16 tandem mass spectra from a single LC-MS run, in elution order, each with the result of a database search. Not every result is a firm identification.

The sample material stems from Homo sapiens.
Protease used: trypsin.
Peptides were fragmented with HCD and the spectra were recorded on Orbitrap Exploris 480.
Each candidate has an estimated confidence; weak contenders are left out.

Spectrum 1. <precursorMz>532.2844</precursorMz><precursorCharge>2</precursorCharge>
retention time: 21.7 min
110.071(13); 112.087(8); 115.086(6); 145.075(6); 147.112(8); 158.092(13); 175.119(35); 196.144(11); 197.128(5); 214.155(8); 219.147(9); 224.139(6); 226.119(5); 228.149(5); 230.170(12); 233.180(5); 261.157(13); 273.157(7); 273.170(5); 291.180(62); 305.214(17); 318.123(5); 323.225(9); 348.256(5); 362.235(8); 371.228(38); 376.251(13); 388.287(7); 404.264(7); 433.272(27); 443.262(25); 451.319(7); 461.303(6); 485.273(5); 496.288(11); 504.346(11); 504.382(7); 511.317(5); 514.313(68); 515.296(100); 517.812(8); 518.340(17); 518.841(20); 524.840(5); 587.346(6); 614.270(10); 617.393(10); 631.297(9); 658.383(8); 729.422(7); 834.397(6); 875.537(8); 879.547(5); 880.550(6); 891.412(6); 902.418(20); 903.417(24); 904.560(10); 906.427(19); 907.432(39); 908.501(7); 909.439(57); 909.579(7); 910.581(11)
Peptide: [+304.2071]-GAPGAAC[+57.0215]R (high)
Calculated monoisotopic mass: 1062.5565 Da; Explained intensity: 16%; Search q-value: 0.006
What each peak is:
- 175.119: y1
- 433.272: b2
- 305.214: cleaved tag
- 158.092: y1-NH3
- 614.270: y6-NH3
- 631.297: y6
- 112.087: immonium R-NH3
- 362.235: b1
- 658.383: b5
- 729.422: b6
- 587.346: b4
- 318.123: y2-NH3

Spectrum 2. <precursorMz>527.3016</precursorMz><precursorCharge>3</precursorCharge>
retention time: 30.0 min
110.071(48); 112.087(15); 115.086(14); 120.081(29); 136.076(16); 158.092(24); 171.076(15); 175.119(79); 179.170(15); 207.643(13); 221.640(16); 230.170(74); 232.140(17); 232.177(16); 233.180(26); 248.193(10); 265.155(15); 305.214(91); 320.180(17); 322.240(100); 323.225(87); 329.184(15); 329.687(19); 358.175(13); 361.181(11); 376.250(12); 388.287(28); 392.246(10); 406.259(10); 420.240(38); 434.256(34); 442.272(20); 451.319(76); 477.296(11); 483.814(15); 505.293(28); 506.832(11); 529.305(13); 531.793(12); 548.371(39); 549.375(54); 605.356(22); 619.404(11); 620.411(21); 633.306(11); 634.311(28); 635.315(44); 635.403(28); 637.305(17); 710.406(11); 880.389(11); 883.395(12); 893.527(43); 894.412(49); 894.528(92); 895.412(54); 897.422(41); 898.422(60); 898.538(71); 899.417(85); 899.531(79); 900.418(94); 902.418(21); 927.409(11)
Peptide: [+304.2071]-HSQLTEEK[+304.2071] (moderate)
What each peak is:
- 305.214: cleaved tag
- 451.319: y1
- 110.071: immonium H
- 442.272: b1
- 320.180: b3-H2O^2
- 221.640: b1^2
- 265.155: b2^2
- 329.184: b3^2
- 529.305: b2

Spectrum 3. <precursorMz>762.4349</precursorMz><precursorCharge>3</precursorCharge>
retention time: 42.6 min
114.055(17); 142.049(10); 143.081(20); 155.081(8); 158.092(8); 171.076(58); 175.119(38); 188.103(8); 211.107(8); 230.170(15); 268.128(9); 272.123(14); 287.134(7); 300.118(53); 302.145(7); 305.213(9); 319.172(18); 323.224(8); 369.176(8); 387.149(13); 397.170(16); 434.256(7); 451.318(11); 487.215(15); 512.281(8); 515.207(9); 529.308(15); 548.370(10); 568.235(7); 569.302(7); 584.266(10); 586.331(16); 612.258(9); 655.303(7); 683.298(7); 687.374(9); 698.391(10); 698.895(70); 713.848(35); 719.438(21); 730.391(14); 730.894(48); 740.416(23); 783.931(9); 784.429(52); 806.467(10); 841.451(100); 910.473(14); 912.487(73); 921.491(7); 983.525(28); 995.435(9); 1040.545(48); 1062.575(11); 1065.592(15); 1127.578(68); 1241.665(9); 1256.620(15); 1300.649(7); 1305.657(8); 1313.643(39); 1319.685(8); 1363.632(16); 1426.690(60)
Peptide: [+304.2071]-ELK[+304.2071]EQQDSPGNK[+304.2071] (high)
Calculated monoisotopic mass: 2284.2845 Da; Explained intensity: 7%; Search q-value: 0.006
What each peak is:
- 740.416: b7^2
- 719.438: y4
- 451.318: y1
- 806.467: y5
- 305.213: cleaved tag
- 783.931: b8^2
- 921.491: y6
- 434.256: b1

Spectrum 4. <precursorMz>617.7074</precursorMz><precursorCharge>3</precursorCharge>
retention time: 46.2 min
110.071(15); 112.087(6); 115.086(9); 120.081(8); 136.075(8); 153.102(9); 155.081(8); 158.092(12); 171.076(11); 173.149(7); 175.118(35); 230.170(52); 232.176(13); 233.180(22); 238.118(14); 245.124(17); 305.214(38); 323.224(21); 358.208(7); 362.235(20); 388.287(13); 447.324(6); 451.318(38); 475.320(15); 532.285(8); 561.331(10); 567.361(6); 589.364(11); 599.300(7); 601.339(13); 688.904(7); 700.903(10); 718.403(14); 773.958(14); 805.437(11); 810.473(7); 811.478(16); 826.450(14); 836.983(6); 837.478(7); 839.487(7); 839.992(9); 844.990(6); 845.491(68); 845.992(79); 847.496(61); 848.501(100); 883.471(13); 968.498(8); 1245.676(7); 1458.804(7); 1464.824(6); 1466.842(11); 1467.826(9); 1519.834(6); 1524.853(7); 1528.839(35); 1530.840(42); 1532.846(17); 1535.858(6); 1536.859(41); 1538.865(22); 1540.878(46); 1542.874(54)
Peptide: [+304.2071]-GINESYK[+304.2071]K[+304.2071] (high)
Calculated monoisotopic mass: 1850.1083 Da; Explained intensity: 16%; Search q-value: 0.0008
What each peak is:
- 305.214: cleaved tag
- 451.318: y1
- 362.235: b1
- 475.320: b2
- 718.403: b4
- 589.364: b3
- 805.437: b5
- 700.903: b7^2
- 136.075: immonium Y
- 968.498: b6
- 688.904: y6^2
- 567.361: y4^2
- 447.324: a2

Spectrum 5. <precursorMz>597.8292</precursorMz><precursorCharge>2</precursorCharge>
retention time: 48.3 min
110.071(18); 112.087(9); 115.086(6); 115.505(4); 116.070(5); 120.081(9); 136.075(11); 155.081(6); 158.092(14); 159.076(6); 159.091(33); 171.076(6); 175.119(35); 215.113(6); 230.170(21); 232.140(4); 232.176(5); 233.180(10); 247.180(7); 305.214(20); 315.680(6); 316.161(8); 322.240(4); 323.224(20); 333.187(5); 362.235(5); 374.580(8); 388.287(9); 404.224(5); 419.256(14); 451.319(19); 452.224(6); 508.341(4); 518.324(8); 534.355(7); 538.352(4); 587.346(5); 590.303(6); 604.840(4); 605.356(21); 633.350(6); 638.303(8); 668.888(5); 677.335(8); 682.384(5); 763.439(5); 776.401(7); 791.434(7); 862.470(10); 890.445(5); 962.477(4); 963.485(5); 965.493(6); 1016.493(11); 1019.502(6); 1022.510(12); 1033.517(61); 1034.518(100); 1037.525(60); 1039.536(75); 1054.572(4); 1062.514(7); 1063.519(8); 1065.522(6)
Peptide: [+304.2071]-NVSWATGR (very high)
Calculated monoisotopic mass: 1193.6478 Da; Explained intensity: 28%; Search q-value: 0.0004
What each peak is:
- 175.119: y1
- 159.091: immonium W
- 605.356: b3
- 305.214: cleaved tag
- 158.092: y1-NH3
- 419.256: b1
- 862.470: b5
- 112.087: immonium R-NH3
- 316.161: y3-NH3
- 677.335: y6
- 518.324: b2
- 791.434: b4
- 776.401: y7
- 215.113: y2-NH3
- 590.303: y5
- 587.346: b3-H2O
- 404.224: y4
- 763.439: a4
- 333.187: y3
- 232.140: y2

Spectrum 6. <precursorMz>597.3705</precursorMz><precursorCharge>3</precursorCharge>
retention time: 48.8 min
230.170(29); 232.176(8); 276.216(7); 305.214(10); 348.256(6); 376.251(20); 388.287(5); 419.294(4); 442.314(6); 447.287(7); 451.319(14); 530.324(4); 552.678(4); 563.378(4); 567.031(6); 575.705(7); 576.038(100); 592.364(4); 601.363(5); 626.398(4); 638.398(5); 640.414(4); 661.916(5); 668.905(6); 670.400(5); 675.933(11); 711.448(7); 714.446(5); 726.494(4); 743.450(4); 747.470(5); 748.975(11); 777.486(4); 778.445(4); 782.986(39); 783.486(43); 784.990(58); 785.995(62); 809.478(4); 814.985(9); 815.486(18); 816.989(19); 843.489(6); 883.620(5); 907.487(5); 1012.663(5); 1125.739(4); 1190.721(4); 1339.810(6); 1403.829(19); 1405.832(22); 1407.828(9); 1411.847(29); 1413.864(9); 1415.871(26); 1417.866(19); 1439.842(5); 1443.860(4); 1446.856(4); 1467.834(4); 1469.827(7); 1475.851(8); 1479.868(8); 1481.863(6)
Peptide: [+304.2071]-AAM[+15.9949]ALEK[+304.2071]K[+304.2071] (high)
Calculated monoisotopic mass: 1789.0953 Da; Explained intensity: 27%; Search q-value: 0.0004
What each peak is:
- 576.038: parent-CH4SO^3
- 376.251: b1
- 451.319: y1
- 305.214: cleaved tag
- 447.287: b2
- 843.489: b6-CH4SO
- 442.314: y2^2
- 348.256: a1
- 907.487: b6
- 714.446: b5-CH4SO
- 883.620: y2
- 670.400: b7^2
- 601.363: b4-CH4SO
- 1012.663: y3
- 1125.739: y4
- 778.445: b5
- 563.378: y4^2
- 530.324: b3-CH4SO
- 419.294: a2

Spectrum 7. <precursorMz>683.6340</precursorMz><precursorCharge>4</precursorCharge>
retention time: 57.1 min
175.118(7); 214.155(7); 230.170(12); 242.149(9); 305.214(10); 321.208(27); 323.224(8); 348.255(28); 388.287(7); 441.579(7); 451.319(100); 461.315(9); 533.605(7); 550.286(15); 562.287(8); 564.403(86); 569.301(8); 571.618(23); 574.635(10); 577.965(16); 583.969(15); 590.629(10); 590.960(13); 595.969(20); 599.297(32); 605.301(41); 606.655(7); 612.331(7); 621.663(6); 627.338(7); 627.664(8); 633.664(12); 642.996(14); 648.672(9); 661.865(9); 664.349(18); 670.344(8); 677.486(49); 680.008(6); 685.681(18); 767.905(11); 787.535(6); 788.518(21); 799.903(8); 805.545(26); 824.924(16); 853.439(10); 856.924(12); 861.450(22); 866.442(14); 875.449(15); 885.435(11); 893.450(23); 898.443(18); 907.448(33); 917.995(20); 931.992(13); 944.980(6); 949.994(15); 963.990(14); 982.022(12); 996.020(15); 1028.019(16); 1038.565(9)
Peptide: [+304.2071]-RPPGRPGGGGEM[+15.9949]ENTLQLIK[+304.2071] (high)
Calculated monoisotopic mass: 2730.5096 Da; Explained intensity: 52%; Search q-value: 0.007
What each peak is:
- 451.319: y1
- 564.403: y2
- 677.486: y3
- 605.301: b15^3
- 907.448: b15^2
- 805.545: y4
- 571.618: b14^3
- 788.518: y4-NH3
- 898.443: b15-H2O^2
- 685.681: b17^3
- 1028.019: b17^2
- 875.449: y14-NH3^2
- 963.990: b16^2
- 642.996: b16^3
- 856.924: b14^2
- 305.214: cleaved tag
- 461.315: b1
- 242.149: int. LQ
- 661.865: b11^2
- 799.903: b13^2
- 214.155: int. LQ-CO
- 441.579: b11^3
- 533.605: b13^3
- 787.535: y4-H2O

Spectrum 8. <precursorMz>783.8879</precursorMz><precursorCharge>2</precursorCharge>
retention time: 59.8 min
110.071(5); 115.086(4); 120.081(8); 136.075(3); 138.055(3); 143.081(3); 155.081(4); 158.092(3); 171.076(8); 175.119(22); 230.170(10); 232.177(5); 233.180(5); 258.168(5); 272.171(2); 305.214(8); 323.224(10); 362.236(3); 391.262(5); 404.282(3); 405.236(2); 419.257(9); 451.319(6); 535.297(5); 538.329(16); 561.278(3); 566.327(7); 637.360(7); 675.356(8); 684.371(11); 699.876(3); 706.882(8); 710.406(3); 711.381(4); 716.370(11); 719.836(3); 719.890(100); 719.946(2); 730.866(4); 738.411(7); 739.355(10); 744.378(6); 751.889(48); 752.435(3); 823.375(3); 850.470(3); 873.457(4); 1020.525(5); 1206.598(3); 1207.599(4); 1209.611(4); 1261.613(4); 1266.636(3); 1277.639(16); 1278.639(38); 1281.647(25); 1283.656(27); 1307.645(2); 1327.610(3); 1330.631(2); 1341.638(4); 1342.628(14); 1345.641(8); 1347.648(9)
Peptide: [+304.2071]-NFATM[+15.9949]M[+15.9949]NFVR (high)
Calculated monoisotopic mass: 1565.7655 Da; Explained intensity: 25%; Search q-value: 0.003
What each peak is:
- 751.889: parent-CH4SO^2
- 175.119: y1
- 538.329: a2
- 419.257: b1
- 305.214: cleaved tag
- 120.081: immonium F
- 637.360: b3
- 738.411: b4
- 566.327: b2
- 391.262: a1
- 535.297: y4
- 158.092: y1-NH3

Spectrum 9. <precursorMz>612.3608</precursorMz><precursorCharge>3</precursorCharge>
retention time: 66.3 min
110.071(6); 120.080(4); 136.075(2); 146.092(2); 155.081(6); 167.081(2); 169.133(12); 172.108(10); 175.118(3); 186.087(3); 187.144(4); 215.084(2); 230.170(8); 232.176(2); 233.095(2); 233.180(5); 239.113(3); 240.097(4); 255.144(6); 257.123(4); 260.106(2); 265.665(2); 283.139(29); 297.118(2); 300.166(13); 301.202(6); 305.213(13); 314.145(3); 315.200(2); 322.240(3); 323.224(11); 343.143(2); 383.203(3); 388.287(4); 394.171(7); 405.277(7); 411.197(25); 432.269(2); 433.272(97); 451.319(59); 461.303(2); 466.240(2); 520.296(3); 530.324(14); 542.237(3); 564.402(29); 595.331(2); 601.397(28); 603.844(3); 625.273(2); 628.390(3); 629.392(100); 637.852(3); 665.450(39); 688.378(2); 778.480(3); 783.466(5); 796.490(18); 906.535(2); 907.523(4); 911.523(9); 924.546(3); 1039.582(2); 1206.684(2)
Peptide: [+304.2071]-QPVPGQQMTLK[+304.2071] (very high)
Calculated monoisotopic mass: 1834.0632 Da; Explained intensity: 78%; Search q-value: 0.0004
What each peak is:
- 629.392: b3
- 433.272: b1
- 451.319: y1
- 665.450: y3
- 564.402: y2
- 283.139: int. PGQ
- 601.397: a3
- 411.197: int. PGQQ
- 796.490: y4
- 530.324: b2
- 305.213: cleaved tag
- 911.523: b6
- 405.277: a1
- 155.081: int. PG
- 783.466: b5
- 907.523: y5-NH3
- 257.123: int. QQ
- 186.087: int. GQ
- 314.145: int. GQQ
- 924.546: y5
- 603.844: y8^2
- 778.480: y4-H2O
- 542.237: int. PGQQM
- 1206.684: y8
- 595.331: y8-NH3^2
- 233.095: int. MT
- 906.535: y5-H2O
- 1039.582: b7
- 215.084: int. MT-H2O
- 260.106: int. QM

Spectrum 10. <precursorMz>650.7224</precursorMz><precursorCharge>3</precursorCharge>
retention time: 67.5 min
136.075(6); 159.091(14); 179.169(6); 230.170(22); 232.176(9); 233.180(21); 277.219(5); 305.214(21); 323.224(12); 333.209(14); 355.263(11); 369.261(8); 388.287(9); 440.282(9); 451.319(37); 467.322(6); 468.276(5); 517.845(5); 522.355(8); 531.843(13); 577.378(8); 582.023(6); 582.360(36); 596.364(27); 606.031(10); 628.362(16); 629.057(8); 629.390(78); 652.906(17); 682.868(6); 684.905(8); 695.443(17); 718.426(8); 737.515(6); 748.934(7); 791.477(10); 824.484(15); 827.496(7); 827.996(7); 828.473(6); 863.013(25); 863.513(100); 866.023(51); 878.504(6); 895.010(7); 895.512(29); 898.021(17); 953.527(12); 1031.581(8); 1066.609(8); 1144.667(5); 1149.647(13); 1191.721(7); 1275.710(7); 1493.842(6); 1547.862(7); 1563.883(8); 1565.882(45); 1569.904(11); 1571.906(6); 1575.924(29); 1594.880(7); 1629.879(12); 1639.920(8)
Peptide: [+304.2071]-K[+304.2071]M[+15.9949]LEEIMK[+304.2071] (very high)
Calculated monoisotopic mass: 1949.1511 Da; Explained intensity: 29%; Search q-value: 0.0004
What each peak is:
- 629.390: parent-CH4SO^3
- 451.319: y1
- 582.360: y2
- 305.214: cleaved tag
- 695.443: y3
- 628.362: b5^2
- 824.484: y4
- 1149.647: y7-CH4SO
- 953.527: y5
- 369.261: b1^2
- 684.905: b6^2
- 1066.609: y6
- 1191.721: b5-CH4SO
- 737.515: b1

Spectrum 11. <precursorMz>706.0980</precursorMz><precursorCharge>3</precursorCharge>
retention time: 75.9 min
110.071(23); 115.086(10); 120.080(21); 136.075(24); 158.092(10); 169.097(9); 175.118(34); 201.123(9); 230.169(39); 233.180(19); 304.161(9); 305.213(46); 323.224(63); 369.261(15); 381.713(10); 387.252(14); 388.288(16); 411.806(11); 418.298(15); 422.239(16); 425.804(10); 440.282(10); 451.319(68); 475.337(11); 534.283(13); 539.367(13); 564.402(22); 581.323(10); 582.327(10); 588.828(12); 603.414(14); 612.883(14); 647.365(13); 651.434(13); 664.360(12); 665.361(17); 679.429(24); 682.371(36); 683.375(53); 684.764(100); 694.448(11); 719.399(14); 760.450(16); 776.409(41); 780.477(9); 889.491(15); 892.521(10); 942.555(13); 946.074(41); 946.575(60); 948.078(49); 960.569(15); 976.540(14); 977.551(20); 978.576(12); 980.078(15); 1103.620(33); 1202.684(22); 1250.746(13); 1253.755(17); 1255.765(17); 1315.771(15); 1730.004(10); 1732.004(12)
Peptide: [+304.2071]-K[+304.2071]IVGAM[+15.9949]VQIITYR (high)
Calculated monoisotopic mass: 2115.2735 Da; Explained intensity: 26%; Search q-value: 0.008
What each peak is:
- 684.764: parent-CH4SO^3
- 305.213: cleaved tag
- 175.118: y1
- 1103.620: y10-CH4SO
- 136.075: immonium Y
- 1202.684: y11-CH4SO
- 369.261: b1^2
- 1315.771: y12-CH4SO
- 612.883: b6^2
- 539.367: b5^2
- 475.337: b3^2
- 892.521: y7
- 425.804: b2^2
- 158.092: y1-NH3

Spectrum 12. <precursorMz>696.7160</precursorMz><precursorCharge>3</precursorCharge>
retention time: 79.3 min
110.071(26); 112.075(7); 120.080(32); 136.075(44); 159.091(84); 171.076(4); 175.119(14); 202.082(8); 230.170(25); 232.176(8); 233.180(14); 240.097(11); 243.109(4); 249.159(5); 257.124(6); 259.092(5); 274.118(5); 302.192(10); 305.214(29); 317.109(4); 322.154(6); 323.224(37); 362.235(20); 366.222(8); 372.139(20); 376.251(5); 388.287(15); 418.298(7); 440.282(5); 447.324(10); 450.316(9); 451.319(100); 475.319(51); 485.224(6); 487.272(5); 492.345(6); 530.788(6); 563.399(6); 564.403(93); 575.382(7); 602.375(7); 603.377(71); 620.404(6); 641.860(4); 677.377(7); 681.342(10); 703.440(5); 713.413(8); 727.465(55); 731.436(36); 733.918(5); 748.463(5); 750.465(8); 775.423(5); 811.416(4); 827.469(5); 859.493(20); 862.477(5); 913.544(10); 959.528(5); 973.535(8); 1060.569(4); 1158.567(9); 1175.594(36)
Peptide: [+304.2071]-GLQQQNSDWYLK[+304.2071] (very high)
Calculated monoisotopic mass: 2087.1297 Da; Explained intensity: 65%; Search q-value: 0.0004
What each peak is:
- 451.319: y1
- 564.403: y2
- 159.091: immonium W
- 603.377: b3
- 727.465: y3
- 475.319: b2
- 136.075: immonium Y
- 731.436: b4
- 1175.594: b8
- 305.214: cleaved tag
- 859.493: b5
- 362.235: b1
- 913.544: y4
- 447.324: a2
- 1158.567: b8-NH3
- 202.082: int. NS
- 973.535: b6
- 575.382: a3
- 257.124: int. QQ
- 703.440: a4
- 317.109: int. NSD
- 1060.569: b7
- 243.109: int. QN

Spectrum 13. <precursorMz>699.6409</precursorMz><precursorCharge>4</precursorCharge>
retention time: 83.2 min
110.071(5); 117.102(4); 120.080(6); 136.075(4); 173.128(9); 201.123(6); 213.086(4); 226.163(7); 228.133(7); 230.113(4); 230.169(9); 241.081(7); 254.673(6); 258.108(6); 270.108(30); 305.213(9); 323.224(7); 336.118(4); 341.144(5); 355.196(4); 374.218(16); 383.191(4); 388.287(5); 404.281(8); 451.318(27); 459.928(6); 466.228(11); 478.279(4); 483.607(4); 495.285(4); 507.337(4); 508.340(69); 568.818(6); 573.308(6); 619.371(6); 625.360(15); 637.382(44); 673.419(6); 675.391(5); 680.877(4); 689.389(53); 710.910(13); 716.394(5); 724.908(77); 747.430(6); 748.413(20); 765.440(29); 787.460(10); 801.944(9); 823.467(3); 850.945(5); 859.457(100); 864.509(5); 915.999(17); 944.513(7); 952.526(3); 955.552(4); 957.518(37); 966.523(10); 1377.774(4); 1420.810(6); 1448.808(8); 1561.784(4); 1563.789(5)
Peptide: [+304.2071]-FFRPHFLQAPGDLTVQEGK[+304.2071] (very high)
Calculated monoisotopic mass: 2794.5416 Da; Explained intensity: 84%; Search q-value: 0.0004
What each peak is:
- 859.457: b12^2
- 724.908: b9^2
- 508.340: y2
- 689.389: b8^2
- 637.382: y3
- 957.518: b14-H2O^2
- 270.108: int. PGD
- 765.440: y4
- 451.318: y1
- 748.413: y4-NH3
- 915.999: b13^2
- 374.218: y4-H2O^2
- 625.360: b7^2
- 966.523: b14^2
- 305.213: cleaved tag
- 173.128: int. TV-CO
- 801.944: b11^2
- 1448.808: b9
- 228.133: int. VQ
- 226.163: y1^2
- 573.308: b12^3
- 619.371: y3-H2O
- 201.123: int. TV
- 120.080: immonium F
- 747.430: y4-H2O
- 568.818: b6^2
- 254.673: y2^2
- 258.108: int. QE
- 459.928: b8^3
- 1420.810: a9
- 341.144: int. APGD
- 864.509: y5
- 716.394: b9-NH3^2
- 110.071: immonium H
- 850.945: b12-NH3^2
- 383.191: int. PGDL
- 495.285: b5^2
- 680.877: b8-NH3^2
- 230.113: int. QE-CO
- 1377.774: b8
- 483.607: b9^3

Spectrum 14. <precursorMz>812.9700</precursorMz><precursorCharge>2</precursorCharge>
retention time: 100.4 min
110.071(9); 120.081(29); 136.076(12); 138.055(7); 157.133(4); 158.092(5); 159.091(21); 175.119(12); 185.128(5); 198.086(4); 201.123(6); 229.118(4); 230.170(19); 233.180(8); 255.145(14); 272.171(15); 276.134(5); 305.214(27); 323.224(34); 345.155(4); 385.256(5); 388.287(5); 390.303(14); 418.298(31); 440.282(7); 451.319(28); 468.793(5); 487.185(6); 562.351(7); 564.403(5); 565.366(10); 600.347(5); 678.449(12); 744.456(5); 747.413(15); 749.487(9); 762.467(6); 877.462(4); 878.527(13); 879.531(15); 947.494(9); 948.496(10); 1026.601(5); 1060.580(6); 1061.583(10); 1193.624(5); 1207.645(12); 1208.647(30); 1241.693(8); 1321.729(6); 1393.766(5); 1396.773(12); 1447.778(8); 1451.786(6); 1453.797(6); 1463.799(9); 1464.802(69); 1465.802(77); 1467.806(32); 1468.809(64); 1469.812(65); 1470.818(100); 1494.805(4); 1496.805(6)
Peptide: [+304.2071]-LFLAEFQSIPR (very high)
Calculated monoisotopic mass: 1623.9309 Da; Explained intensity: 25%; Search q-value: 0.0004
What each peak is:
- 418.298: b1
- 120.081: immonium F
- 305.214: cleaved tag
- 272.171: y2
- 747.413: y6
- 255.145: y2-NH3
- 390.303: a1
- 878.527: b5
- 175.119: y1
- 1207.645: y10
- 678.449: b3
- 565.366: b2
- 948.496: y8+i
- 749.487: b4
- 947.494: y8
- 1060.580: y9
- 158.092: y1-NH3
- 600.347: y5
- 385.256: y3

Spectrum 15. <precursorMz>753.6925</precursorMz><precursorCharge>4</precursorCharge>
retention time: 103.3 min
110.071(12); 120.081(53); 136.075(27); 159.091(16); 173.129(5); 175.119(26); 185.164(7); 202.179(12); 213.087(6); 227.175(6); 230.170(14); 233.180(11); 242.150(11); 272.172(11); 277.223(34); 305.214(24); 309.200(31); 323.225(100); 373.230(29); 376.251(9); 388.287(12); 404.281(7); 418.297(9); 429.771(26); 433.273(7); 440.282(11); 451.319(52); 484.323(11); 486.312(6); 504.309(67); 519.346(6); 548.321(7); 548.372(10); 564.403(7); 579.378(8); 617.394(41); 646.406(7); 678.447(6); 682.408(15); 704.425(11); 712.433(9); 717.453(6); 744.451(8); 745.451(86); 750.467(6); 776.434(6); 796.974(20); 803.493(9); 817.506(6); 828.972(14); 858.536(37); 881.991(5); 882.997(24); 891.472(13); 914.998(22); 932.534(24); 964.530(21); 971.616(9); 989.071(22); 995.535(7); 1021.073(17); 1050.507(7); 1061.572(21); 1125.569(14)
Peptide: [+304.2071]-AGALQLLLVGDK[+304.2071]VPHDLDM[+15.9949]LLR (very high)
Calculated monoisotopic mass: 3010.7498 Da; Explained intensity: 50%; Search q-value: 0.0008
What each peak is:
- 745.451: b5
- 504.309: b3
- 617.394: b4
- 858.536: b6
- 175.119: y1
- 932.534: y14-CH4SO^2
- 305.214: cleaved tag
- 882.997: y13-CH4SO^2
- 989.071: y15-CH4SO^2
- 914.998: y13^2
- 964.530: y14^2
- 1061.572: y9-CH4SO
- 796.974: y11-CH4SO^2
- 1021.073: y15^2
- 828.972: y11^2
- 1125.569: y9
- 110.071: immonium H
- 242.150: int. GAL
- 704.425: int. VGDK[+304.2071]
- 484.323: y4-CH4SO
- 712.433: y6-CH4SO
- 971.616: b7
- 376.251: b1
- 744.451: int. DK[+304.2071]VP
- 548.321: y4
- 433.273: b2
- 717.453: a5
- 776.434: y6

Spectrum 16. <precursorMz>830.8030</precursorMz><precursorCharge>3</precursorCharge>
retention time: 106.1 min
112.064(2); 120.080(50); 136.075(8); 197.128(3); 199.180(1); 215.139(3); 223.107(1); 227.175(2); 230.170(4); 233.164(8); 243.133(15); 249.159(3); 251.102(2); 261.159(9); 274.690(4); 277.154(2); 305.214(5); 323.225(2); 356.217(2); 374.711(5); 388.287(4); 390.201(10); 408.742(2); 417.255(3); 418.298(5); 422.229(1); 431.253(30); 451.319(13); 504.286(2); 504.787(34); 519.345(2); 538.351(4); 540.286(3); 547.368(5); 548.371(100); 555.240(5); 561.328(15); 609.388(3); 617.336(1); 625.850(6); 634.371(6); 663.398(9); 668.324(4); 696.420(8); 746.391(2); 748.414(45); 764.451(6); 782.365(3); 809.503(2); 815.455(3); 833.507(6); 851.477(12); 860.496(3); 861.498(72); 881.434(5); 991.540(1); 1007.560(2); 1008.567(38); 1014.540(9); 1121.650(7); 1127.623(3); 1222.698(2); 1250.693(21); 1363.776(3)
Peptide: [+304.2071]-LTDNIFLEILYSTDPK[+304.2071] (very high)
Calculated monoisotopic mass: 2489.3914 Da; Explained intensity: 75%; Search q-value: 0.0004
What each peak is:
- 548.371: y2
- 861.498: b5
- 120.080: immonium F
- 748.414: b4
- 1008.567: b6
- 1250.693: b8
- 243.133: int. LE
- 451.319: y1
- 851.477: y5
- 390.201: int. FLE
- 261.159: int. IF
- 663.398: y3
- 1014.540: y6
- 136.075: immonium Y
- 233.164: int. IF-CO
- 1121.650: b7
- 634.371: b3
- 764.451: y4
- 833.507: a5
- 418.298: b1
- 305.214: cleaved tag
- 274.690: y2^2
- 215.139: int. LE-CO
- 1127.623: y7
- 815.455: y11^2
- 249.159: int. LY-CO
- 1363.776: b9
- 356.217: int. LEI
- 251.102: int. YS
- 1222.698: y8-H2O
- 519.345: b2
- 227.175: int. IL
- 277.154: int. LY
- 991.540: b6-NH3
- 199.180: int. IL-CO
- 223.107: int. YS-CO